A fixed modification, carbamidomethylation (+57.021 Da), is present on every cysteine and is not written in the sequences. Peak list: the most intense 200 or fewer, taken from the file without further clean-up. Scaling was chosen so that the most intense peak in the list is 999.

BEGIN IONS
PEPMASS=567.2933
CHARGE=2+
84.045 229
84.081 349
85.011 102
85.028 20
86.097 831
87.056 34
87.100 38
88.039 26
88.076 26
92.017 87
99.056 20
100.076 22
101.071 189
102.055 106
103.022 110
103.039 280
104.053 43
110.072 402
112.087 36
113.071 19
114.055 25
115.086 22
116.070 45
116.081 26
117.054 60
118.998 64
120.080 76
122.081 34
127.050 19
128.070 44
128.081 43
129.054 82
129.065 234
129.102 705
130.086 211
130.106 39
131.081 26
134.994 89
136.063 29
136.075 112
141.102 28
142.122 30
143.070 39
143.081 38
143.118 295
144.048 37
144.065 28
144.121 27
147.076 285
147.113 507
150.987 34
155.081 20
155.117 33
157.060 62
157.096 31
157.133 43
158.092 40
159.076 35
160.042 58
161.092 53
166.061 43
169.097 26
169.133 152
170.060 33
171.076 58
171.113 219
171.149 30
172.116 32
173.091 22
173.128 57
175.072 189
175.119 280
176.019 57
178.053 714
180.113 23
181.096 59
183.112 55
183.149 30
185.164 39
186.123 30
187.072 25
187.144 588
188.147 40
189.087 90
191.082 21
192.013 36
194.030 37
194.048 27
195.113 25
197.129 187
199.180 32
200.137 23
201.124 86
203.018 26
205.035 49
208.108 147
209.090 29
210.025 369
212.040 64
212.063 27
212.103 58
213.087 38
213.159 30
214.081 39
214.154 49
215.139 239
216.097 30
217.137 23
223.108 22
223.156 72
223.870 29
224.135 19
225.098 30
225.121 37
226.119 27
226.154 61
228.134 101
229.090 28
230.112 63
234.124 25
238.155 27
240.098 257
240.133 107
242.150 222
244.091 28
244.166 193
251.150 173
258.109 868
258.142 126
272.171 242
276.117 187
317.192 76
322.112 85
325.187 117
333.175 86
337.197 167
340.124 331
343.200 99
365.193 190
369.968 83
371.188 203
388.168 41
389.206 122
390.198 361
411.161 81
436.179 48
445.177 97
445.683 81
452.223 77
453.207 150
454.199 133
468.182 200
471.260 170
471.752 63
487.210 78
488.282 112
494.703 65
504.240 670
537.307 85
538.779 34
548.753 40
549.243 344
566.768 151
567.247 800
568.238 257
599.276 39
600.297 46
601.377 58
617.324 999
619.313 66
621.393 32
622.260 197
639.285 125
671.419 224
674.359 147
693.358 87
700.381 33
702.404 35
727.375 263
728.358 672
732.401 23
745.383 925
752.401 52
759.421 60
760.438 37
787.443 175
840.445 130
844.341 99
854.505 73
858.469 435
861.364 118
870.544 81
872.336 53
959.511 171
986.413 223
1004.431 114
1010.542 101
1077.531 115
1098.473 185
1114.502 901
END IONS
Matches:
- SSTLQINGGEK: 0.99
Modified residues: none; Molecular formula: C46H80N14O19; Intensity explained: 38%; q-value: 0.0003; Protein: Ceramide-binding protein SVF1 (SVF1, Q05515); Taxon: Saccharomyces cerevisiae
Peak annotations:
ion	m/z
imm E-H2O	84.045
imm K-NH3	84.081
imm L/I	86.097
imm N	87.056
imm L/I iso1	87.100
imm Q	101.071
imm E	102.055
y1-H2O	129.102
y1-NH3	130.086
y1-H2O iso1	130.106
a2	147.076
y1	147.113
b2-H2O	157.060
b2	175.072
int(GGE)	244.091
b3-H2O	258.109
y2-H2O	258.142
b3	276.117
int(TLQ-H2O)	325.187
y3	333.175
int(TLQ)	343.200
b4-H2O	371.188
b4	389.206
y4	390.198
y9-H2O²⁺	471.260
y9-NH3²⁺	471.752
y5-NH3	487.210
y5	504.240
y6-NH3	600.297
y6	617.324
y7-NH3	728.358
y7	745.383
y8	858.469
y9	959.511

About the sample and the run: Species in the dataset: Chlamydomonas reinhardtii and Saccharomyces cerevisiae. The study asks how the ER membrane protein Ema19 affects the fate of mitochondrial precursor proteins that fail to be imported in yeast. The sample: material: cell lysate; medium: full medium with 2% glucose; extract: GFP-Trap co-immunoprecipitation, on-bead tryptic digest. Proteins were proteolysed with trypsin. The mass spectrometer used for acquisition was Q Exactive HF. Fragments with a clear isotope pattern were recalculated as singly charged ions.